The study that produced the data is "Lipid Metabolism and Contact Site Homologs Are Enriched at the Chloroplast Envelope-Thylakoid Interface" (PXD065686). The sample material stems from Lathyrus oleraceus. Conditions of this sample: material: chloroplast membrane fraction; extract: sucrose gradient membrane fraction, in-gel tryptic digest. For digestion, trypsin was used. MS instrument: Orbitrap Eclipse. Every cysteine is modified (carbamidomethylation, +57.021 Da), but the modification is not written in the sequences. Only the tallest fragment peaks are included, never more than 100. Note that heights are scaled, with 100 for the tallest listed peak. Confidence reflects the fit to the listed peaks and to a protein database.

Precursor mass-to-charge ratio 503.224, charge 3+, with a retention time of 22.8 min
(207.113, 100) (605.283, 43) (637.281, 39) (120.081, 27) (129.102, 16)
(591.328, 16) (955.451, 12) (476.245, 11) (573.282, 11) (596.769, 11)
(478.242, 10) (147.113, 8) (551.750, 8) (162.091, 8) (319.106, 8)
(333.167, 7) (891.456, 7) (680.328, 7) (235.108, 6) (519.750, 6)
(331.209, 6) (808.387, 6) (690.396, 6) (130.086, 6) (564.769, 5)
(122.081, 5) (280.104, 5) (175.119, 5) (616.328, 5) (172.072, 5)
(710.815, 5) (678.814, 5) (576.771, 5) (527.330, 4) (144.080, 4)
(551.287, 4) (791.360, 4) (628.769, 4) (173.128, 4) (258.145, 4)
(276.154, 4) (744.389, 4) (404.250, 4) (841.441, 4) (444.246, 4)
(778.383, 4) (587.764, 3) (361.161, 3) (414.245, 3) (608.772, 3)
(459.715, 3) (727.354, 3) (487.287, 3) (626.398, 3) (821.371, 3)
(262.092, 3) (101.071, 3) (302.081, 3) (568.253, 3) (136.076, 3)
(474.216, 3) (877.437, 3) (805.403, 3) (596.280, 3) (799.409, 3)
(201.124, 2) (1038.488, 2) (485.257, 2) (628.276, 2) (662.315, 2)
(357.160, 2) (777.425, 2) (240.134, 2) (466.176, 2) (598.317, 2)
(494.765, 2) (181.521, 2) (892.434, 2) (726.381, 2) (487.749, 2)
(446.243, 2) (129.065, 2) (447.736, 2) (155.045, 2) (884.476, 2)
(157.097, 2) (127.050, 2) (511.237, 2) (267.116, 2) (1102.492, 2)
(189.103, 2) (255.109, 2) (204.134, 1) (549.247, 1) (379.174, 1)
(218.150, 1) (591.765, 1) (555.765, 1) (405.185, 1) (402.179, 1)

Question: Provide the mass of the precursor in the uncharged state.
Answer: First m/z − 1.00728, then × 3: 1506.650 Da.

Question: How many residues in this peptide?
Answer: 12 residues in total.

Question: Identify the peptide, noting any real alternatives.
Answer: SFGNM(+15.99)FQEM(+15.99)KEK
Est. probability: 99%
Runners-up: nothing close

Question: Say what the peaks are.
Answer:
ion	m/z
imm Q	101.071
imm F	120.081
y1-H2O	129.102
y1-NH3	130.086
y1	147.113
int(GN)	172.072
a2	207.113
b2	235.108
y2-H2O	258.145
y2	276.154
int(GNM(+15.99))	319.106
y3	404.250
int(FGNM(+15.99))	466.176
y11 3+	474.216
y4-CH4SO	487.287
y8-CH4SO 2+	519.750
y4	551.287
y8 2+	551.750
y9-CH4SO 2+	576.771
y10-CH4SO 2+	605.283
y9 2+	608.772
y5-CH4SO	616.328
y10-H2O 2+	628.276
y10-NH3 2+	628.769
y10 2+	637.281
y5-H2O	662.315
y11-CH4SO 2+	678.814
y5	680.328
y11 2+	710.815
y6-CH4SO	744.389
y6-NH3	791.360
y6	808.387
y7-CH4SO	891.456
y7	955.451
y8-CH4SO	1038.488
y8	1102.492